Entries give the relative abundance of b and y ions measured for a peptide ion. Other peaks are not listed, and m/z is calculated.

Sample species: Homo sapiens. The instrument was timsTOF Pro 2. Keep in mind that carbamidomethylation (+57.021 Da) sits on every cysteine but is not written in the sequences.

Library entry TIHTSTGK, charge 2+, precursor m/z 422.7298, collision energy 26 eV
215.139 14 b2
305.182 59 y3
352.198 36 b3
392.214 45 y4
453.246 29 b4
493.262 40 y5
540.278 9 b5
630.321 100 y6
641.325 22 b6
698.347 19 b7
743.405 22 y7

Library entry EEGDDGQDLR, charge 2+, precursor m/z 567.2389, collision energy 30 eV
288.203 61 y2
403.230 48 y3
531.289 26 y4
588.310 63 y5
703.337 100 y6
818.364 30 y7
875.385 91 y8
1004.428 28 y9

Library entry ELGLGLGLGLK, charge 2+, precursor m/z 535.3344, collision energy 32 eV
260.197 23 y2
300.155 31 b3
317.218 40 y3
413.239 17 b4
430.302 26 y4
470.261 15 b5
487.324 100 y5
583.345 6 b6
600.408 53 y6
657.429 93 y7
770.513 43 y8
827.535 65 y9

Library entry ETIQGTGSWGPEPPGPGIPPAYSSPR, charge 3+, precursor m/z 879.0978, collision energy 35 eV
437.725 100 y8^2+
446.236 17 y4
571.304 54 y11^2+
630.309 36 b6
696.867 75 y14^2+
774.363 17 b8
809.915 33 y16^2+
838.426 56 y17^2+
874.442 34 y8
931.465 33 y18^2+
960.442 30 b9
987.526 8 y9
1003.492 10 y20^2+
1044.547 17 y10
1114.516 8 b11
1243.559 28 b12

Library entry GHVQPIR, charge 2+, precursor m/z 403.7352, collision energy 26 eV
195.088 4 b2
288.203 3 y2
294.156 11 b3
385.256 34 y3
422.215 6 b4
513.314 44 y4
519.267 1 b5
612.383 100 y5
632.352 1 b6
749.442 1 y6

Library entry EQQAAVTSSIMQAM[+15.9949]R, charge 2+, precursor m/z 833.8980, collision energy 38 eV
258.108 64 b2
322.154 39 y2
386.167 40 b3
393.191 83 y3
457.204 61 b4
521.250 94 y4
528.241 100 b5
627.310 73 b6
652.291 47 y5
728.357 36 b7
765.375 37 y6
852.407 34 y7
939.439 33 y8
1040.486 90 y9
1139.555 16 y10
1281.629 14 y12

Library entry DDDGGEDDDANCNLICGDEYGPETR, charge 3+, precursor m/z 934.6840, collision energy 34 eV
276.167 26 y2
346.088 13 b3
403.110 19 b4
405.209 26 y3
460.131 26 b5
502.262 43 y4
559.283 53 y5
589.174 48 b6
592.238 100 y10^2+
648.780 59 y11^2+
704.201 15 b7
705.322 14 y12^2+
722.347 31 y6
762.343 23 y13^2+
819.228 23 b8
842.359 26 y14^2+
851.389 7 y7
899.380 7 y15^2+
934.254 40 b9
934.899 30 y16^2+
966.416 22 y8
1005.292 28 b10
1023.438 46 y9
1049.926 16 y18^2+
1107.439 6 y19^2+
1119.334 24 b11
1183.468 53 y10
1228.982 30 y22^2+
1393.408 6 b13
1506.492 7 b14

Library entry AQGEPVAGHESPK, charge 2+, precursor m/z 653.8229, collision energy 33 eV
244.166 67 y2
257.124 48 b3
331.198 32 y3
386.167 100 b4
460.240 24 y4
483.220 11 b5
582.288 10 b6
597.299 20 y5
653.325 25 b7
654.321 82 y6
725.358 37 y7
824.426 78 y8
847.406 24 b9
921.479 78 y9
976.448 46 b10
1050.521 36 y10
1107.543 37 y11